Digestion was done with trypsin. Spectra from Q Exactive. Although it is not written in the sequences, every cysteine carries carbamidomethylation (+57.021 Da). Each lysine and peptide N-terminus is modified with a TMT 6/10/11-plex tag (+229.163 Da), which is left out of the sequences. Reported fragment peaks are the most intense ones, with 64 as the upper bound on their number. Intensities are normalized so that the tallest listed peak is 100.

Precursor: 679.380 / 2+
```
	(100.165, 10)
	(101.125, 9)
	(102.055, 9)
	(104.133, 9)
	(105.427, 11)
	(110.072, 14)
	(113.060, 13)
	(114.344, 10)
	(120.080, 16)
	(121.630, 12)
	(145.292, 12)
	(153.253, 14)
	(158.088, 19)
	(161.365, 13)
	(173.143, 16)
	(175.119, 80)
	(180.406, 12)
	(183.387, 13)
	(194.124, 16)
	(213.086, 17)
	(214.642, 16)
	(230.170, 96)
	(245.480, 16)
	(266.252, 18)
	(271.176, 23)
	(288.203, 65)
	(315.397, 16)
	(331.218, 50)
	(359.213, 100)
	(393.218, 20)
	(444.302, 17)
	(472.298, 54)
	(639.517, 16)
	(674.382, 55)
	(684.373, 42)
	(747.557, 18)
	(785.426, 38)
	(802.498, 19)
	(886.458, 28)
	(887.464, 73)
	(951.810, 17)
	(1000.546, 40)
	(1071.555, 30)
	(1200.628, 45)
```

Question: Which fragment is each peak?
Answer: imm(E) (102.055), y1 (175.119), internal PD (213.086), tag ion (230.170), y2-NH3 (271.176), y2 (288.203), a1 (331.218), b1 (359.213), a2 (444.302), b2 (472.298), y6 (674.382), b4 (684.373), b5 (785.426), y8 (886.458)

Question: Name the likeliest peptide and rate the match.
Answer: ELPDTVGELR
Match confidence: 99%